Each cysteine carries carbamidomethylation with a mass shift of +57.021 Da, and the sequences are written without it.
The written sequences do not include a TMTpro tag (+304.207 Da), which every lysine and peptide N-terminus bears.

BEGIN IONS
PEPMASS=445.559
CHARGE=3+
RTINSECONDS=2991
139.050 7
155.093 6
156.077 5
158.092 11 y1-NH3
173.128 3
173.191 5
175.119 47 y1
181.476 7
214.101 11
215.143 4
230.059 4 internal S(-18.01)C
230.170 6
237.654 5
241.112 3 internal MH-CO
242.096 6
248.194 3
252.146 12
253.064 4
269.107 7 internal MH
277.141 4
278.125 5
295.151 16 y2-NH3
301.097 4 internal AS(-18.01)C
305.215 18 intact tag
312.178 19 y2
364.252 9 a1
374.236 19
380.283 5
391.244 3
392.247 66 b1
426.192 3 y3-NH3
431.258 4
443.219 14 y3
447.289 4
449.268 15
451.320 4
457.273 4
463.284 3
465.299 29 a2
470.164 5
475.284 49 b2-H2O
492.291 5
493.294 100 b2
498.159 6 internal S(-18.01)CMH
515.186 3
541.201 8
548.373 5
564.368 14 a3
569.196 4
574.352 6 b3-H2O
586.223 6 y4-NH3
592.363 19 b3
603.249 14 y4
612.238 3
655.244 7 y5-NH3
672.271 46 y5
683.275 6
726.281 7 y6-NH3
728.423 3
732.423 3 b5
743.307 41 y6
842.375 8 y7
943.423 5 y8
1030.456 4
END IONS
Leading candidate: STVAS(-18.01)CMHR - 0.90
Theoretical neutral mass: 1333.6556 Da | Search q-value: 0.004 | Neutral mass: 1333.655 Da

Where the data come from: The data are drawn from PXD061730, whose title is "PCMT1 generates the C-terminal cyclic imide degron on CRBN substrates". The study's record names Homo sapiens and Mus musculus. Sample conditions: run type: fraction series; material: hippocampus; tmt channels: wild type and Crbn knockout mice (4 each); fraction: 7. Proteins were subjected to digestion with trypsin. Measured on Orbitrap Eclipse (HCD).